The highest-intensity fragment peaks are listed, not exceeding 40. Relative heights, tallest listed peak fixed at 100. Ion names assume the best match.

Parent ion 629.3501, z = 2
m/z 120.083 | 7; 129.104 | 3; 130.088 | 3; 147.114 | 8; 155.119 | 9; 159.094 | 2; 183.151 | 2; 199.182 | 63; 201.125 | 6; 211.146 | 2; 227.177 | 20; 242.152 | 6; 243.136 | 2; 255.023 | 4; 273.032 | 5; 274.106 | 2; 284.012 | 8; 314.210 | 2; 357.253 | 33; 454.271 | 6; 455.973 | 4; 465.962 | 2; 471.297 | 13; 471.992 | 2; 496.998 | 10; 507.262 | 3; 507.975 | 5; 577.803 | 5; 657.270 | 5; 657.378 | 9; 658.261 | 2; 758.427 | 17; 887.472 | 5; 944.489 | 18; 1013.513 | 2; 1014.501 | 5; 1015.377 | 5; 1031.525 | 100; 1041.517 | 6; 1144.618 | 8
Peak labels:
129.104: y1-H2O
130.088: y1-NH3
147.114: y1
159.094: immonium W
183.151: PL-CO internal
199.182: a2
201.125: LS internal
211.146: PL internal
227.177: b2
274.106: SGE internal
314.210: b3
357.253: y3
454.271: y4-NH3
471.297: y4
507.262: y9-H2O^2+
657.378: y5
758.427: y6
887.472: y7
944.489: y8
1013.513: y9-H2O
1014.501: y9-NH3
1031.525: y9
1144.618: y10
Match: LLSGETWNPLK (prob. 0.99)
Modified residues: none | Calculated mass: 1256.6765 Da | Precursor error: +7.3 ppm | Share of listed intensity explained: 79% | Cleavages seen: 9 of 10 | Protein's organism: Homo sapiens | Neutral mass: 1256.686 Da | Residues the ladder does not order: P9-L10

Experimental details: The sample derives from Homo sapiens. The method of fragmentation was HCD.